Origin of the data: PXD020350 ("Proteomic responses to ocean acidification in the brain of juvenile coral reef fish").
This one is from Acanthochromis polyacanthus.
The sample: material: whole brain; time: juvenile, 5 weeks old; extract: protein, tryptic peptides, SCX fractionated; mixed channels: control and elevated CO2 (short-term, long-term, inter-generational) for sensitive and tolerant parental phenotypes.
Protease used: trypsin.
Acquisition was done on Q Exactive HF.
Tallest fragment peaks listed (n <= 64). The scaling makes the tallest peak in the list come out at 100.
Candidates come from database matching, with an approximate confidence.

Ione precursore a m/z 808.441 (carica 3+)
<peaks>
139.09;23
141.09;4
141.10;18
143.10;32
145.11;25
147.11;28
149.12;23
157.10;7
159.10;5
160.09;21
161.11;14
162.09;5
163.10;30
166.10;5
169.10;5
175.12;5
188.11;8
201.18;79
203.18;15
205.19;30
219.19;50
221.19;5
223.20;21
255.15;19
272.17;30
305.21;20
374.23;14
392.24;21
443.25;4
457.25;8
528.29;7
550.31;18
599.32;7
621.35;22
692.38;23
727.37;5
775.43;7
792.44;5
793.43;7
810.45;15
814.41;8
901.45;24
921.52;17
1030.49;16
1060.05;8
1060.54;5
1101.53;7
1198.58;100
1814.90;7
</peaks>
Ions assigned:
  1198.58 y_12
  272.17 y_2
  901.45 y_9
  692.38 b_5
  621.35 b_4
  392.24 b_1
  305.21 cleaved tag
  255.15 y_2-NH3
  550.31 b_3
  1030.49 y_10
  814.41 y_8
  457.25 y_4
  775.43 b_6-H2O
  599.32 y_6
  528.29 y_5
  793.43 b_6
  1101.53 y_11
  175.12 y_1
  727.37 y_7
Call: [iTRAQ8plex]-SSAAATK[iTRAQ8plex]PAESSQAAGQPR 99%
Modified residues: an iTRAQ 8-plex tag on the N-terminus and an iTRAQ 8-plex tag on K7 | Calculated monoisotopic mass: 2422.3026 Da | Matched intensity: 40% | Bond coverage: 16 of 18 | Organism: Acanthochromis polyacanthus | Measured neutral mass: 2422.301 Da